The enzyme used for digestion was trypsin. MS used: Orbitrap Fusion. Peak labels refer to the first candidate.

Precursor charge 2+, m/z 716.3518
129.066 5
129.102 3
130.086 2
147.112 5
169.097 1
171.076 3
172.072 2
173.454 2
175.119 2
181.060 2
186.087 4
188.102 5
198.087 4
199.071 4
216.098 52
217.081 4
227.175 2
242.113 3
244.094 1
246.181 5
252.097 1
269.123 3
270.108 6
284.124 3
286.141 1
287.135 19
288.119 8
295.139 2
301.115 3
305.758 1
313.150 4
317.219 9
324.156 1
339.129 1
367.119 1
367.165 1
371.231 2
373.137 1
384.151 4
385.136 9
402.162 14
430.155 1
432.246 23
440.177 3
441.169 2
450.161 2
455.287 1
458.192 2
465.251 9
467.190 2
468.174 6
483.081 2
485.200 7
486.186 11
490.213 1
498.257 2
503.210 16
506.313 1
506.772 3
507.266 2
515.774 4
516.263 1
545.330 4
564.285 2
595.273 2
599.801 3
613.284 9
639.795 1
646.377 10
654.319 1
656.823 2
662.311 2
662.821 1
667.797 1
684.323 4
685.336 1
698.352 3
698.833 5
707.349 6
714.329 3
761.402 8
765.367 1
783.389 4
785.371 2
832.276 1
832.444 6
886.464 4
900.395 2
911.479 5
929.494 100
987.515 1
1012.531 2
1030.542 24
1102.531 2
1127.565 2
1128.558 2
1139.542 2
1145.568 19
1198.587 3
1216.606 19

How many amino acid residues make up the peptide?
Residues: 14.

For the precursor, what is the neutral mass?
(m/z − 1.00728) × 2 = 1430.689 Da.

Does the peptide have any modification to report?
Yes. Modification list: deamidation on N11.

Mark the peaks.
m/z 147.112: y1
m/z 246.181: y2
m/z 317.219: y3
m/z 432.246: y4
m/z 545.330: y5
m/z 646.377: y6
m/z 761.402: y7
m/z 832.444: y8
m/z 929.494: y9
m/z 465.251: y9^2
m/z 1030.542: y10
m/z 515.774: y10^2
m/z 1145.568: y11
m/z 1216.606: y12
m/z 216.098: b2
m/z 287.135: b3
m/z 402.162: b4
m/z 503.210: b5
m/z 129.102: y1-H2O
m/z 130.086: y1-NH3
m/z 911.479: y9-H2O
m/z 1012.531: y10-H2O
m/z 506.772: y10-H2O^2
m/z 507.266: y10-NH3^2
m/z 1127.565: y11-H2O
m/z 564.285: y11-H2O^2
m/z 1198.587: y12-H2O
m/z 599.801: y12-H2O^2
m/z 656.823: y13-H2O^2
m/z 198.087: b2-H2O
m/z 199.071: b2-NH3
m/z 269.123: b3-H2O
m/z 270.108: b3-NH3
m/z 384.151: b4-H2O
m/z 385.136: b4-NH3
m/z 485.200: b5-H2O
m/z 486.186: b5-NH3
m/z 188.102: a2
m/z 707.349: precursor-H2O^2
m/z 169.097: internal PA
m/z 186.087: internal NA
m/z 217.081: internal DT
m/z 284.124: internal PAD
m/z 286.141: internal N(deam)AV
m/z 288.119: internal ADT
m/z 301.115: internal NAD
m/z 498.257: internal PADTL
m/z 613.284: internal PADTLN(deam)

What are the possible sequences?
TNADTPADTLN(deam)AVK
ID confidence: very high, 99%

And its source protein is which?
Pyruvate, phosphate dikinase (ppdK, A0A3E2VQK9, Enterocloster citroniae), residues 540 to 553; it is shared, with other genes numbering 1.